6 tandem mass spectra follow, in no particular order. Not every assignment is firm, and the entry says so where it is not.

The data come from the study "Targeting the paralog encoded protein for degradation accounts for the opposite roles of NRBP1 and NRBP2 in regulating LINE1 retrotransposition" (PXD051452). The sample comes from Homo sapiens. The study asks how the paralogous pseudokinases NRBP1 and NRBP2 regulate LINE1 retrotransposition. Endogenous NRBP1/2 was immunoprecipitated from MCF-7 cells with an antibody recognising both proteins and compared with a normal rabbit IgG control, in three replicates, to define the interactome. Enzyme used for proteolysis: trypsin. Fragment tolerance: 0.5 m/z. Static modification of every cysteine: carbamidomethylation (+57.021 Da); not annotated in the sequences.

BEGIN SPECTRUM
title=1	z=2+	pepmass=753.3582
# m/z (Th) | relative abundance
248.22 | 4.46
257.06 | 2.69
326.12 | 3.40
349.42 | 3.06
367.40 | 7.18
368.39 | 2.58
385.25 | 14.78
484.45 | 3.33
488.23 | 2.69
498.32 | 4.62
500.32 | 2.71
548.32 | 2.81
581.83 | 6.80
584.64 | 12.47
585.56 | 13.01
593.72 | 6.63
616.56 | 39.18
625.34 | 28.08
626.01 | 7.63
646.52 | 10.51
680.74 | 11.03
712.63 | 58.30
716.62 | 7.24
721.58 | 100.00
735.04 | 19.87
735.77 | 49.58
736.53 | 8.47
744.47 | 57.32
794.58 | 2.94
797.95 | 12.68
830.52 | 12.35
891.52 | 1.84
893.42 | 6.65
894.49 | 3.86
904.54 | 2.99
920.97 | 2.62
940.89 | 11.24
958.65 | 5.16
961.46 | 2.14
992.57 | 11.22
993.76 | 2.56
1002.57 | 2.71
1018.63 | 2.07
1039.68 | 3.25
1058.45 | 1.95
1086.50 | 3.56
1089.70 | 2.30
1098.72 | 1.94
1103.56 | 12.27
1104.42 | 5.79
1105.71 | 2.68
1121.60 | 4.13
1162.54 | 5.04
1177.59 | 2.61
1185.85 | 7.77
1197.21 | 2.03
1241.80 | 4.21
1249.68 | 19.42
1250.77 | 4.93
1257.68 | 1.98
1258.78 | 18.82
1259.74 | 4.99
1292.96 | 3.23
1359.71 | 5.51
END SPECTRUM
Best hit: LE[Methyl]SGM[Oxidation]QNMSIHTK (fairly high, 90%)
Modifications: methylation on E2 and oxidation on M5
Calculated monoisotopic mass: 1504.7014 Da
Peaks accounted for: y2 248.22 | y3-H2O 367.40 | y3 385.25 | y4 498.32 | b5 548.32 | y5 585.56 | y11-H2O(2+) 616.56 | y11(2+) 625.34 | b12(2+) 680.74 | y6 716.62 | precursor-H2O(2+) 744.47 | y7 830.52 | b8-NH3 904.54 | y8 958.65 | b10-H2O 1103.56 | b10-H2O+i 1104.42 | y9 1105.71 | b10 1121.60 | y10 1162.54 | b11-NH3 1241.80 | y11 1249.68 | y11+i 1250.77 | b11 1258.78 | b11+i 1259.74 | b12 1359.71

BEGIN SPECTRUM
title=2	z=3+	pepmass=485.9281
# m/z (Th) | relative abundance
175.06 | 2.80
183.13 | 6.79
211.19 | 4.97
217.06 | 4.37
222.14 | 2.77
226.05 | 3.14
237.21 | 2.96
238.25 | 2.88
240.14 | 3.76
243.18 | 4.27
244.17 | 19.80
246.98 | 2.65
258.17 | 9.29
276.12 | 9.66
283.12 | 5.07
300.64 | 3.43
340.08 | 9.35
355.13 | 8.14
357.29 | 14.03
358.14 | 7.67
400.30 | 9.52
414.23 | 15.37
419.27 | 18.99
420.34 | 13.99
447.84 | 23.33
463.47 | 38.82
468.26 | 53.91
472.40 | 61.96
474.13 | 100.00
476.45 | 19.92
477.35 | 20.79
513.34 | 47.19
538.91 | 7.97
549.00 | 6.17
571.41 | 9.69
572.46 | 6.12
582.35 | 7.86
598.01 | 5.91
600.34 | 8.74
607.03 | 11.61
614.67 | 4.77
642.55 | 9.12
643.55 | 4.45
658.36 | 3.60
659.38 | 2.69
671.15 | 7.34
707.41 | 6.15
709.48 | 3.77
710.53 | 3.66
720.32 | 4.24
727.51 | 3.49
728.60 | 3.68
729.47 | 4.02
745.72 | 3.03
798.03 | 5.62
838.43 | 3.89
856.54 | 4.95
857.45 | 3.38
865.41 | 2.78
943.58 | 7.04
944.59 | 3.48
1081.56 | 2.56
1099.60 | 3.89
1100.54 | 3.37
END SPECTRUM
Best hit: DGKLVSES[Dehydrated]SDVLPK (medium, 65%); DGKLVSE[Dehydrated]SSDVLPK (very low, 15%); DGKLVSESS[Dehydrated]DVLPK (very low, 5%)
Peaks accounted for under the best match: y2 244.17 | b3-H2O 283.12 | y7-H2O(2+) 355.13 | y3 357.29 | b4 414.23 | y13(3+) 447.84 | y9-H2O(2+) 463.47 | y9(2+) 472.40 | b5 513.34 | y5 571.41 | b6-H2O 582.35 | b6 600.34 | b12(2+) 607.03 | y12(2+) 642.55 | y6 658.36 | y7 727.51 | b7 729.47 | y8-H2O 838.43 | y8 856.54 | y8+i 857.45 | y9 943.58 | y9+i 944.59 | b11-H2O 1081.56 | b11 1099.60 | b11+i 1100.54

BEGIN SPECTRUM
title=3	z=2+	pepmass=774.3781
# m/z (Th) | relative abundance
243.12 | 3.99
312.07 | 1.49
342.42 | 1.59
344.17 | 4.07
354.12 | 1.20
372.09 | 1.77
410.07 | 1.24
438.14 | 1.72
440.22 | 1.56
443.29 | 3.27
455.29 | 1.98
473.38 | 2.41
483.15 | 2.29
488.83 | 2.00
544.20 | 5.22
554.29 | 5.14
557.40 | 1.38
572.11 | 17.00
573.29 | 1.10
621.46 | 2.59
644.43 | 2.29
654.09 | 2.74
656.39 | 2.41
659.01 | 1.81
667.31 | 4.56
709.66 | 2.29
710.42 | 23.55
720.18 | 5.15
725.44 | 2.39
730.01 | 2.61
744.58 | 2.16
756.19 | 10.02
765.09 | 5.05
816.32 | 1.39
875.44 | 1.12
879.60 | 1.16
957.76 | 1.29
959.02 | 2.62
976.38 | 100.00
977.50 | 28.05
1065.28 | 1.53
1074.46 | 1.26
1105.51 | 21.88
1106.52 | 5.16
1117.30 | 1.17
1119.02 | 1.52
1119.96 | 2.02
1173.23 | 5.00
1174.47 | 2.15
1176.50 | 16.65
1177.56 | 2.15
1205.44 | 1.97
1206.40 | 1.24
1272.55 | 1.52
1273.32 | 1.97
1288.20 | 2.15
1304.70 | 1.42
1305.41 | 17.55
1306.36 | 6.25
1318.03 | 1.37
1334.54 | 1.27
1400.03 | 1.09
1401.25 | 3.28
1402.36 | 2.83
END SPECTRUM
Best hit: VE[Methyl]EAEPEEFVVEK (fairly high, 85%)
Modifications: methylation on E2
Calculated monoisotopic mass: 1546.7403 Da
Peaks accounted for: b2 243.12 | a3 344.17 | b4 443.29 | a5 544.20 | b5-H2O 554.29 | b5 572.11 | b5+i 573.29 | y5 621.46 | y8 976.38 | y8+i 977.50 | y9 1105.51 | y9+i 1106.52 | y10 1176.50 | y10+i 1177.56 | y11 1305.41 | y11+i 1306.36

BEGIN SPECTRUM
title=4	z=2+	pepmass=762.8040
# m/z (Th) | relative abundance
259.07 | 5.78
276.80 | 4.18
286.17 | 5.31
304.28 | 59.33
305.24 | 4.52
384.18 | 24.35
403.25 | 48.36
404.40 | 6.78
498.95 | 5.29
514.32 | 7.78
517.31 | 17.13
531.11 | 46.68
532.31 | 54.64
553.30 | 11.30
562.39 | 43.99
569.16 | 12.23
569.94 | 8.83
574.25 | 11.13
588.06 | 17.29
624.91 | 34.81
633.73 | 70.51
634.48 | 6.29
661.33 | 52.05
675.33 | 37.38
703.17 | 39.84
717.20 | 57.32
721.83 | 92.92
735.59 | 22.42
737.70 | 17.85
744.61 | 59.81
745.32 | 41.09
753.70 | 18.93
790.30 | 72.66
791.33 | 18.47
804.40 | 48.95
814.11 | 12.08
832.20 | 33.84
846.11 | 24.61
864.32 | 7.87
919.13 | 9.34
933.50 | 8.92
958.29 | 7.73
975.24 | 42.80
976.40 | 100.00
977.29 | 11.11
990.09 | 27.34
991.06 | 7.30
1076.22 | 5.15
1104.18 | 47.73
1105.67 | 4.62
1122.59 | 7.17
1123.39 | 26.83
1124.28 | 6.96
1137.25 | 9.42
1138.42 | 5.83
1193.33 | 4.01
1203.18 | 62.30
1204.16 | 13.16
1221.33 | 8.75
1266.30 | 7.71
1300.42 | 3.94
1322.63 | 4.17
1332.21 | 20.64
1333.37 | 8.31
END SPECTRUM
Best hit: EEE[Methyl]M[Oxidation]GEEEEVER (fairly high, 85%)
Modifications: methylation on E3 and oxidation on M4
Calculated monoisotopic mass: 1523.5933 Da
Peaks accounted for: b2 259.07 | y2-H2O 286.17 | y2 304.28 | b3-H2O 384.18 | y3 403.25 | y3+i 404.40 | y4-H2O 514.32 | b4-H2O 531.11 | y4 532.31 | y9-H2O(2+) 553.30 | y9(2+) 562.39 | b5-H2O 588.06 | y10(2+) 633.73 | y5 661.33 | precursor-H2O(2+) 753.70 | y6 790.30 | y6+i 791.33 | b7 864.32 | y8-H2O 958.29 | y8 976.40 | y8+i 977.29 | b9 1122.59 | y9 1123.39 | y9+i 1124.28 | b10 1221.33

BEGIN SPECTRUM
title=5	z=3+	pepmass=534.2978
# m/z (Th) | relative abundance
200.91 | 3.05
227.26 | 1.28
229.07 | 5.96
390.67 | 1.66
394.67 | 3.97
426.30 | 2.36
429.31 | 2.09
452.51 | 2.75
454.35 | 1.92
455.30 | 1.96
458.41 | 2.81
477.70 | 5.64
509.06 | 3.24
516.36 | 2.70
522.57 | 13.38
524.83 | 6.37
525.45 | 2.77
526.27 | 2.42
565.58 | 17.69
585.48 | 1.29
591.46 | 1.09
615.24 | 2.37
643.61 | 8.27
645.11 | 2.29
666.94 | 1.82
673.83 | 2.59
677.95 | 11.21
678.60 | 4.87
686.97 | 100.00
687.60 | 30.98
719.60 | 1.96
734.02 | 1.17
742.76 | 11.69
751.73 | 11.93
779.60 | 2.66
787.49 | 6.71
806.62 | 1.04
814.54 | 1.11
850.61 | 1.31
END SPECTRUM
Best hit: VESGVLTKPVEAE[Methyl]TK (low, 45%); VESGVLTKPVE[Methyl]AETK (low, 45%)
Peaks accounted for under the best match: b2 229.07 | y9(2+) 509.06 | y10(2+) 565.58 | y12(2+) 643.61 | y13(2+) 686.97 | y14-H2O(2+) or y14-NH3(2+) 742.76 | y14(2+) 751.73 | y7 787.49 | b8 814.54

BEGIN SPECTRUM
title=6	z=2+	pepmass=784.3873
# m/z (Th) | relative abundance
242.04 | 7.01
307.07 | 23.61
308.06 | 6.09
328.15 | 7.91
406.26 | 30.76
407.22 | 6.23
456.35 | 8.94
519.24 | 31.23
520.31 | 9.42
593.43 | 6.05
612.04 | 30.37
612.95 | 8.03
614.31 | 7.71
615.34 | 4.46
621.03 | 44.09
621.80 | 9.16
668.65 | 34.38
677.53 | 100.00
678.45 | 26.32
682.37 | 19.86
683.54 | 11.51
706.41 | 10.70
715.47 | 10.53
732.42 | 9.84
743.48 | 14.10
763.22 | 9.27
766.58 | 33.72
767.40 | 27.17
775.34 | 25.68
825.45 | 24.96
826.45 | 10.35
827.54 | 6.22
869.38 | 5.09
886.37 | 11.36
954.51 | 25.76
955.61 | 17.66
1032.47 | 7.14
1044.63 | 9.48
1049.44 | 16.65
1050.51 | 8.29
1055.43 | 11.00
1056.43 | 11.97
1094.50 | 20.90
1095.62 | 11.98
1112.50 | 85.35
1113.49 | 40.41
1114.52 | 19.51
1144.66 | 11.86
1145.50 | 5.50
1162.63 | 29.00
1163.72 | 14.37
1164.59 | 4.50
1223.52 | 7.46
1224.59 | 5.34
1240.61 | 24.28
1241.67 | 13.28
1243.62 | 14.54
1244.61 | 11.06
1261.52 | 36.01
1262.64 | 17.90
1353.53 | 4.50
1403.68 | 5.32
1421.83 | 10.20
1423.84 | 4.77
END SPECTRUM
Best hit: DVLQGTEE[Methyl]YLVCK (fairly high, 90%)
Modifications: methylation on E8
Calculated monoisotopic mass: 1566.7600 Da
Peaks accounted for: y2 307.07 | b3 328.15 | y3 406.26 | y3+i 407.22 | b4 456.35 | y4 519.24 | y4+i 520.31 | y10-H2O(2+) 612.04 | b6 614.31 | y10(2+) 621.03 | y11(2+) 677.53 | y5 682.37 | y5+i 683.54 | b7 743.48 | precursor-H2O(2+) 775.34 | y6 825.45 | y6+i 826.45 | b8-NH3 869.38 | b8 886.37 | y7 954.51 | y7+i 955.61 | b9-NH3 1032.47 | b9 1049.44 | b9+i 1050.51 | y8 1055.43 | y9-H2O 1094.50 | y9-H2O+i 1095.62 | y9 1112.50 | y9+i 1113.49 | b10-H2O 1144.66 | b10 1162.63 | b10+i 1163.72 | y10-NH3 1223.52 | y10-NH3+i 1224.59 | y10 1240.61 | y10+i 1241.67 | b11-H2O 1243.62 | b11 1261.52 | b11+i 1262.64 | b12-H2O 1403.68